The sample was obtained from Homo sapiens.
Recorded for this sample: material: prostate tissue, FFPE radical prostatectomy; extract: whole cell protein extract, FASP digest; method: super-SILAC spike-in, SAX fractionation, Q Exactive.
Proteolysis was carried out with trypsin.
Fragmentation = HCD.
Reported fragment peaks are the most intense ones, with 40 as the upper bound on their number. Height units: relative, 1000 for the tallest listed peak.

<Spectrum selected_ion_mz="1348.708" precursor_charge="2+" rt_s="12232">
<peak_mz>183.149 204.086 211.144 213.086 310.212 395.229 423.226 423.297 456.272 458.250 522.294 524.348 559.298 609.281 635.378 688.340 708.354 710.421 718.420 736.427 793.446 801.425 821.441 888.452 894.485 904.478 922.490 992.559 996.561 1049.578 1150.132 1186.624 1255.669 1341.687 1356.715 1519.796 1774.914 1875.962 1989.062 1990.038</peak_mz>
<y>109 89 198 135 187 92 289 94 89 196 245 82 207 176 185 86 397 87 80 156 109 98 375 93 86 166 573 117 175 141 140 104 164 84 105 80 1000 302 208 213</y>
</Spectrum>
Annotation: 183.15 is int(PI-CO) | 211.14 is int(PI) | 213.09 is int(PD) | 310.21 is int(PIV) | 423.23 is int(PDPI) | 423.30 is int(PIVL) | 458.25 is y3 | 522.29 is int(PDPIV) | 524.35 is int(PIVLT) | 559.30 is y4 | 609.28 is b6 | 635.38 is int(PDPIVL) | 688.34 is y5 | 708.35 is b7 | 793.45 is a8 | 801.43 is y6 | 821.44 is b8 | 904.48 is b9-H2O | 922.49 is b9 | 1186.62 is y10 | 1255.67 is y23++ | 1356.72 is y12 | 1519.80 is y13 | 1774.91 is y16 | 1875.96 is y17 | 1989.06 is y18
Putative IDs:
#1 GEPDPIVLTPGTYGLSNALLETPWR (99%)
Modified residues: none
Calculated monoisotopic mass: 2695.3857 Da
Cleavages seen: 12 of 24
Precursor neutral mass: 2695.401 Da
Residues whose order the peaks leave open: G1-E2, P3-I6, P10-T12, G14-L15, S16-L19, P23-R25